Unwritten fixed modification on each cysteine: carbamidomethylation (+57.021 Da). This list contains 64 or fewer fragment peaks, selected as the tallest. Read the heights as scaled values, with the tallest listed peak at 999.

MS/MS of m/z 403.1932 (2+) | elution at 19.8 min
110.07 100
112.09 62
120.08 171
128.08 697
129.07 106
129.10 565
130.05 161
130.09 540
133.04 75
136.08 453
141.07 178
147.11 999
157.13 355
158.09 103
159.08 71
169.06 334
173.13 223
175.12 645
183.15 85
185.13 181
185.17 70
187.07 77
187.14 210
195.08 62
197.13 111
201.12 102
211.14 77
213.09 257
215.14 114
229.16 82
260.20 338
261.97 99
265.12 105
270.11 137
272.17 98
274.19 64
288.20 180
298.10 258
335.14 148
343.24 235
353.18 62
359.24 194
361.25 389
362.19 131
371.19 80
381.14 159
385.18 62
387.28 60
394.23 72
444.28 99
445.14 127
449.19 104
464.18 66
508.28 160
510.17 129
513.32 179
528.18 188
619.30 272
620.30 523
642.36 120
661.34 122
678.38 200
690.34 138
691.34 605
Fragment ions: y1-H2O at 129.10; y1-NH3 at 130.09; y1 at 147.11; a2 at 159.08; b2-H2O at 169.06; b2 at 187.07; y2 at 260.20; a3 at 270.11; b3 at 298.10; y3-H2O at 343.24; y3 at 361.25; parent-CH4SO^2 at 371.19; b4-CH4SO at 381.14; y4-CH4SO at 444.28; b4 at 445.14; y4 at 508.28; b5-H2O at 528.18
Call: EGE[-18.0106]M[+15.9949]TLK - 0.80; alternatively EGEM[+15.9949]T[-18.0106]LK - 0.05
Too few site-determining ions to place the modification firmly.
Protein's organism: Homo sapiens
Precursor neutral mass: 804.372 Da

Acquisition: Biological source: Homo sapiens. Proteins were proteolysed with trypsin. Setup: Q Exactive, HCD.